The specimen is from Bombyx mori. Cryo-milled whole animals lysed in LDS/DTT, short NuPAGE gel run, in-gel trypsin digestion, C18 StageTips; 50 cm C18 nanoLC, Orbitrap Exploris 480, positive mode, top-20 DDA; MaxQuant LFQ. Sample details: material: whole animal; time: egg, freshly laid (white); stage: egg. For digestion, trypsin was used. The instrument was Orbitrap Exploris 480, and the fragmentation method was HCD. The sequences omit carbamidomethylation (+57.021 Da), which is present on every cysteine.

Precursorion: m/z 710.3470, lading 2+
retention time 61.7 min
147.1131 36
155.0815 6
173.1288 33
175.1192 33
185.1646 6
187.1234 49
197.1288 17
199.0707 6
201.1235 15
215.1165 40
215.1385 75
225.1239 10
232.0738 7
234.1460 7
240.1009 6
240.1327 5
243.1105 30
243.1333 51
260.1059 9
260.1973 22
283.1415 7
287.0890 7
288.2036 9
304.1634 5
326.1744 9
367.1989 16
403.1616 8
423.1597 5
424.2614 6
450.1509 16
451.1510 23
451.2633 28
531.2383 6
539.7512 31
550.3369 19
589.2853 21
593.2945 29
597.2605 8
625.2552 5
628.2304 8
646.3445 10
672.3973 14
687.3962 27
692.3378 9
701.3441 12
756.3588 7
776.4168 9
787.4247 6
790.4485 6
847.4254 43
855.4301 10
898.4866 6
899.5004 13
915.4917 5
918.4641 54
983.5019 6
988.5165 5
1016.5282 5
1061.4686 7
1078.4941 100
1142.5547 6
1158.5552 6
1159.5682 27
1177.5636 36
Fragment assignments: 175.1192: y1; 288.2036: y2; 451.2633: y3; 550.3369: y4; 687.3962: y5; 847.4254: y6; 918.4641: y7; 1078.4941: y8; 539.7512: y8++; 1177.5636: y9; 589.2853: y9++; 243.1333: b2; 1061.4686: y8-NH3; 531.2383: y8-NH3++; 225.1239: b2-H2O; 215.1385: a2; 701.3441: precursor-H2O++; 232.0738: CA internal; 260.1059: VC internal
Proposed peptide: ELVCACHVYLR
Reliability: 0.99
PTMs: only the fixed ones; Precursor error: -0.3 ppm; Backbone bonds with an ion: 9 of 10; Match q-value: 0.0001; Observed mass: 1418.679 Da; Order not fixed by the main ion series: E1-L2